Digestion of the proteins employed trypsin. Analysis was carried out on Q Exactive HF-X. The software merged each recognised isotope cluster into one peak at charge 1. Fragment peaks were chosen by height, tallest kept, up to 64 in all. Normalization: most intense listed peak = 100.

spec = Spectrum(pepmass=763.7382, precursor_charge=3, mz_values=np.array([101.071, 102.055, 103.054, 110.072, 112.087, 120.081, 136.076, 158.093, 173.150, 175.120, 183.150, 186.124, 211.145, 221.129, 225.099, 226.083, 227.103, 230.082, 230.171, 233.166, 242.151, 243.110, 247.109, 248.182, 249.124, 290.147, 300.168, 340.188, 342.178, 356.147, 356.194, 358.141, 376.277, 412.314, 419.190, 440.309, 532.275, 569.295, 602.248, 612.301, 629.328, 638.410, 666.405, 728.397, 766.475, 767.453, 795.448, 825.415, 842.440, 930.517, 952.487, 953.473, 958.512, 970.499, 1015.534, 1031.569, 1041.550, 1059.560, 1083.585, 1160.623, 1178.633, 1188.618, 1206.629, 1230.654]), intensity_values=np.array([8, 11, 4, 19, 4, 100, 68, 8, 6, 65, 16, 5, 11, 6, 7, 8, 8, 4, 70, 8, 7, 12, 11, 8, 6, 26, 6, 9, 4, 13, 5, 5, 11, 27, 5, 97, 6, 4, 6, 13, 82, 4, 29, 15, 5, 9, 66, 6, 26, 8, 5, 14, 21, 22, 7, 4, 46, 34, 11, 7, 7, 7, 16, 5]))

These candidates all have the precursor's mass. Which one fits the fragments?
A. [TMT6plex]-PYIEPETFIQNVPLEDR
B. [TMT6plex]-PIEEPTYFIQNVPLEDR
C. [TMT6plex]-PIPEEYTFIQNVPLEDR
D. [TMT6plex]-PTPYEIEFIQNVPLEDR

C, namely [TMT6plex]-PIPEEYTFIQNVPLEDR.

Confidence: 0.99
Marked peaks:
101.071 imm(Q)
102.055 imm(E)
112.087 imm(R-NH3)
120.081 imm(F)
136.076 imm(Y)
158.093 y1-NH3
175.120 y1
183.150 int. IP-CO
211.145 int. IP
221.129 int. TF-CO
227.103 int. PE
230.171 whole tag
242.151 int. IQ
243.110 int. QN
249.124 int. TF
290.147 y2
340.188 int. IPE
342.178 int. QNV
356.147 int. PEE
356.194 int. IQN
412.314 a2
419.190 y3
440.309 b2
532.275 y4
612.301 y5-NH3
629.328 y5
638.410 a4
666.405 b4
728.397 y6
767.453 a5
795.448 b5
825.415 y7-NH3
842.440 y7
930.517 a6
952.487 y8-H2O
953.473 y8-NH3
958.512 b6
970.499 y8
1031.569 a7
1041.550 b7-H2O
1059.560 b7
1083.585 y9
1178.633 a8
1188.618 b8-H2O
1206.629 b8
1230.654 y10